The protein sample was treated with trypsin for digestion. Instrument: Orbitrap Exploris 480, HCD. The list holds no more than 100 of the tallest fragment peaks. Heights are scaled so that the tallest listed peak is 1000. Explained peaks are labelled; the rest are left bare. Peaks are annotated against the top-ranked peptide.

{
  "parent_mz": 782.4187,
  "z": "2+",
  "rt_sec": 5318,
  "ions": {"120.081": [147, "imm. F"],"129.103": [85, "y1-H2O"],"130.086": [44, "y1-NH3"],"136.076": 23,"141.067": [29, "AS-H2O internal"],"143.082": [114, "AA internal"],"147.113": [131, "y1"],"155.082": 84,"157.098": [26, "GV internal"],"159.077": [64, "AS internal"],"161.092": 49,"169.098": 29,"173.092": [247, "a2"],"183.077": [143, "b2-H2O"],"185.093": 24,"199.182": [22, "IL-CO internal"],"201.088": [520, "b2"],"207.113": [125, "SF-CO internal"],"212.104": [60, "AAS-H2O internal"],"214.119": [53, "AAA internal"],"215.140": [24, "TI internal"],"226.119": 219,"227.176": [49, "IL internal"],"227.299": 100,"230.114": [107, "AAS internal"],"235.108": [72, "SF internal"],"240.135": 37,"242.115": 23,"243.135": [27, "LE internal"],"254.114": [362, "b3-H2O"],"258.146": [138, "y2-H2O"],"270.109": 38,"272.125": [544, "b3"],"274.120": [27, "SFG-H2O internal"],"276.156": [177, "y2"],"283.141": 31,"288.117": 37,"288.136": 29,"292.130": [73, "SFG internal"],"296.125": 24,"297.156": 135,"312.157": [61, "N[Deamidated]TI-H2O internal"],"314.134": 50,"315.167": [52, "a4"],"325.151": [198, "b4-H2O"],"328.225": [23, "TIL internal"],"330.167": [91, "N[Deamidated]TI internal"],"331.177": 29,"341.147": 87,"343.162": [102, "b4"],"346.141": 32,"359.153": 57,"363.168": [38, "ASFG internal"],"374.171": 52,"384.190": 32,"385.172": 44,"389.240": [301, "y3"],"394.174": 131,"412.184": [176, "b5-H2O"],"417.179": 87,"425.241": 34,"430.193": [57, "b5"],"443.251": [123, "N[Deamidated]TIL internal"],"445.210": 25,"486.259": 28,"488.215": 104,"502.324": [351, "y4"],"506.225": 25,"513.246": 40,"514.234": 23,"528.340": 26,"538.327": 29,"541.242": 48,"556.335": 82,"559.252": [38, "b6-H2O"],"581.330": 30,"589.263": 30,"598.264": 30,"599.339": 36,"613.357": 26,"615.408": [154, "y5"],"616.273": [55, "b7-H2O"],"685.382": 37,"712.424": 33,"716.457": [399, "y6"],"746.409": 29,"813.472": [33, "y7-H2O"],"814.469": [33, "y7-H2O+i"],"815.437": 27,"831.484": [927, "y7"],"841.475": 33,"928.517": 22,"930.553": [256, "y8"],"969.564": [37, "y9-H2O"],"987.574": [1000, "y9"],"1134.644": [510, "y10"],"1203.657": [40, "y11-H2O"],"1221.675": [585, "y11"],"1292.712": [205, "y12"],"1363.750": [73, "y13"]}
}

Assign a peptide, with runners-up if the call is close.
EAAASFGVN[Deamidated]TILLEK
Estimated probability: 99%

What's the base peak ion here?
m/z 987.574: y9, the last 9 residues (GVNTILLEK), charge 1+.

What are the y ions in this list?
y1, y2, y3, y4, y5, y6, y7, y8, y9, y10, y11, y12 and y13.

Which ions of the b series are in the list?
b2, b3, b4 and b5.

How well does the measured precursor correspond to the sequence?
m/z calculated: 782.4169. Resulting error: +2.3 ppm.